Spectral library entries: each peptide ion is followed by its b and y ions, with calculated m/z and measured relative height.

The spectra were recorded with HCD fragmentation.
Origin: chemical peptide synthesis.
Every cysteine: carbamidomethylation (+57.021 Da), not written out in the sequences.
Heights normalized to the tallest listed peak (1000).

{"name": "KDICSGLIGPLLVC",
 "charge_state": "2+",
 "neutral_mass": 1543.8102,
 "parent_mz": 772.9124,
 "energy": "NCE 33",
 "data": [[179.048, 1000, "y1"], [244.129, 30, "b2"], [278.117, 400, "y2"], [357.213, 60, "b3"], [391.201, 40, "y3"], [444.236, 20, "b8^2"], [472.747, 130, "b9^2"], [517.244, 40, "b4"], [521.273, 190, "b10^2"], [577.816, 60, "b11^2"], [601.338, 30, "y5"], [604.276, 30, "b5"], [658.359, 50, "y6"], [661.297, 50, "b6"], [771.443, 20, "y7"], [774.381, 250, "b7"], [887.466, 370, "b8"], [944.487, 410, "b9"], [1041.540, 60, "b10"], [1154.624, 420, "b11"], [1267.708, 210, "b12"], [1366.776, 50, "b13"]]}

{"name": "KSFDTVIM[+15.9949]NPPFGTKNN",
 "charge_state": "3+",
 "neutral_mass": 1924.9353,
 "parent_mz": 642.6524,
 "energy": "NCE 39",
 "data": [[133.061, 1000, "y1"], [216.134, 71, "b2"], [247.104, 214, "y2"], [375.199, 191, "y3"], [389.198, 191, "y7^2"], [437.725, 310, "y8^2"], [478.230, 262, "b4"], [533.268, 238, "y5"], [579.277, 191, "b5"], [678.346, 762, "b6"], [680.336, 167, "y6"], [777.389, 476, "y7"], [791.430, 476, "b7"], [874.442, 548, "y8"], [988.485, 95, "y9"], [1052.508, 95, "b9"]]}

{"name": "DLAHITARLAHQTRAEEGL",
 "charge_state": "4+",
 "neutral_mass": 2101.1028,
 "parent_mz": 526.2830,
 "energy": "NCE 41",
 "data": [[132.102, 1000, "y1"], [189.123, 460, "y2"], [229.118, 670, "b2"], [300.155, 80, "b3"], [318.166, 20, "y3"], [400.560, 20, "b11^3"], [437.214, 360, "b4"], [439.746, 80, "b8^2"], [496.288, 220, "b9^2"], [528.962, 40, "b14^3"], [531.806, 110, "b10^2"], [550.298, 110, "b5"], [595.655, 150, "b16^3"], [600.336, 80, "b11^2"], [601.659, 150, "y16^3"], [625.338, 60, "y17^3"], [638.670, 160, "b17^3"], [657.677, 170, "b18^3"], [674.347, 110, "y6"], [726.389, 180, "y13^2"], [775.394, 130, "y7"], [776.913, 500, "y14^2"], [833.455, 560, "y15^2"], [903.453, 100, "y8"], [1062.605, 40, "b10"]]}

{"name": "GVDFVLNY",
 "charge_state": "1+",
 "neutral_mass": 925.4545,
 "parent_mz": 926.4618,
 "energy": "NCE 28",
 "data": [[157.097, 40, "b2"], [182.081, 30, "y1"], [272.124, 410, "b3"], [296.124, 170, "y2"], [409.208, 140, "y3"], [419.193, 1000, "b4"], [508.277, 60, "y4"], [518.261, 780, "b5"], [631.345, 250, "b6"], [655.345, 20, "y5"], [745.388, 200, "b7"]]}